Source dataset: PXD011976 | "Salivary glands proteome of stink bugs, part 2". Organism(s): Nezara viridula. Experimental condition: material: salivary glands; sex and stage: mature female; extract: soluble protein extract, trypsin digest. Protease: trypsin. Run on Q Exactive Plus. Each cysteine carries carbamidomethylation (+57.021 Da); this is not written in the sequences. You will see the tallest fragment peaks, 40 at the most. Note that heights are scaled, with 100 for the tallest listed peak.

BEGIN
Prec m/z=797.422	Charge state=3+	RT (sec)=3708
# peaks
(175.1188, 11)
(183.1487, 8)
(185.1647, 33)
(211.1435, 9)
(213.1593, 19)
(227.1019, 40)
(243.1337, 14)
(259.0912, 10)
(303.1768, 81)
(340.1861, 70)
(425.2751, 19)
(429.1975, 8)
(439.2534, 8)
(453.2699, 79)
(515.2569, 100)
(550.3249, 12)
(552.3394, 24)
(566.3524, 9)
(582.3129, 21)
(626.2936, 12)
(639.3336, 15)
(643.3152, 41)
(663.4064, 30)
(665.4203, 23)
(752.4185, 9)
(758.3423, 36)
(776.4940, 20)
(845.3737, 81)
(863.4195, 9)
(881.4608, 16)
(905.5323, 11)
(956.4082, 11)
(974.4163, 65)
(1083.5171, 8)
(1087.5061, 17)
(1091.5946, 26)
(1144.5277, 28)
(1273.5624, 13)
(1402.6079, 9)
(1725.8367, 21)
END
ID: VLPEIIPILEEGLESDQPDQR
ID confidence: almost certain
Modifications: none | Backbone bonds with an ion: 15 of 20 | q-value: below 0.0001 | Protein: TOG domain-containing protein (NEZAVI_LOCUS11281, A0A9P0HI52) | Organism: Nezara viridula
Ions assigned: 175.1188 [y1] | 303.1768 [y2] | 515.2569 [y4] | 643.3152 [y5] | 758.3423 [y6] | 845.3737 [y7] | 974.4163 [y8] | 1087.5061 [y9] | 1144.5277 [y10] | 1273.5624 [y11] | 1402.6079 [y12] | 1725.8367 [y15] | 863.4195 [y15++] | 213.1593 [b2] | 439.2534 [b4] | 552.3394 [b5] | 665.4203 [b6] | 626.2936 [y5-NH3] | 956.4082 [y8-H2O] | 185.1647 [a2] | 183.1487 [int. LP-CO] | 211.1435 [int. LP] | 227.1019 [int. PE] | 243.1337 [int. EI] | 259.0912 [int. EE] | 340.1861 [int. LPE] | 429.1975 [int. LEEG] | 453.2699 [int. LPEI] | 550.3249 [int. PEIIP] | 582.3129 [int. PILEE] | 639.3336 [int. PILEEG] | 663.4064 [int. PEIIPI]